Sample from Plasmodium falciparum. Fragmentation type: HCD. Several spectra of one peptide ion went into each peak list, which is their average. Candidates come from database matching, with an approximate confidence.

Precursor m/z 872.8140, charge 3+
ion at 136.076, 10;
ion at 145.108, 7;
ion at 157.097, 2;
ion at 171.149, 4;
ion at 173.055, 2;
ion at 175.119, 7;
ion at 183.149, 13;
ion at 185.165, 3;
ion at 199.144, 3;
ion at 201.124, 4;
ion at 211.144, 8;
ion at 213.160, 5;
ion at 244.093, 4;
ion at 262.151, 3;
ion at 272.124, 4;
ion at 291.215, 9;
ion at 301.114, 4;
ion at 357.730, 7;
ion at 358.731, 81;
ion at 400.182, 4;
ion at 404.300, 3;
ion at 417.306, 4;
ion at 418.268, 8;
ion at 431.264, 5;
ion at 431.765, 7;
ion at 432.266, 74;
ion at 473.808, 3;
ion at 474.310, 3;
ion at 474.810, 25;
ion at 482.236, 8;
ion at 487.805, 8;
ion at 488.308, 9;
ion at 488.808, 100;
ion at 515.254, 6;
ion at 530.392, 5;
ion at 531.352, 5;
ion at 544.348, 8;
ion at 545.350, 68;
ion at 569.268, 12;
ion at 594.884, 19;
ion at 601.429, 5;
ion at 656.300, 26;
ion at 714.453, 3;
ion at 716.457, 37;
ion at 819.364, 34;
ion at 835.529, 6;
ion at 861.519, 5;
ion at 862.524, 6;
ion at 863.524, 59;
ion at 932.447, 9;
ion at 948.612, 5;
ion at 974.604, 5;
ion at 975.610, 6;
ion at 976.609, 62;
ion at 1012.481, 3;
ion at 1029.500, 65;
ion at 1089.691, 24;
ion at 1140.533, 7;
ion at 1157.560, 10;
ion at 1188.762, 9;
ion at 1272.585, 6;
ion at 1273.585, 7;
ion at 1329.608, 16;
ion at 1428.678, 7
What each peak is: 136.076 -> immonium Y, 145.108 -> cleaved tag, 157.097 -> internal VG, 171.149 -> internal VV-CO, 173.055 -> internal GD, 175.119 -> y1, 183.149 -> internal PI-CO, 185.165 -> internal IV-CO, 199.144 -> internal VV, 211.144 -> internal PI, 213.160 -> internal IV, 244.093 -> internal DQ, 262.151 -> y2, 272.124 -> internal VGD, 301.114 -> internal GDQ, 358.731 -> b4^2, 400.182 -> internal VGDQ, 417.306 -> b1, 432.266 -> b5^2, 482.236 -> y4, 488.808 -> b6^2, 515.254 -> y9^2, 530.392 -> b2, 545.350 -> b7^2, 569.268 -> y5, 594.884 -> b8^2, 601.429 -> b3, 656.300 -> y6, 716.457 -> b4, 819.364 -> y7, 835.529 -> a5, 863.524 -> b5, 932.447 -> y8, 948.612 -> a6, 976.609 -> b6, 1012.481 -> y9-NH3, 1029.500 -> y9, 1089.691 -> b7, 1140.533 -> y10-NH3, 1157.560 -> y10, 1188.762 -> b8, 1272.585 -> y11, 1273.585 -> y11 isotope, 1329.608 -> y12, 1428.678 -> y13
Peptide call: (+144.10)-K(+144.10)IADFIIVVGDQPIYSSGYSR
Confidence: 99%
Elemental formula: C115[13C]6H190N28[15N]2O34; Backbone bonds with an ion: 19 of 20; Protein's organism: Plasmodium falciparum; Residues the ladder does not order: G18-Y19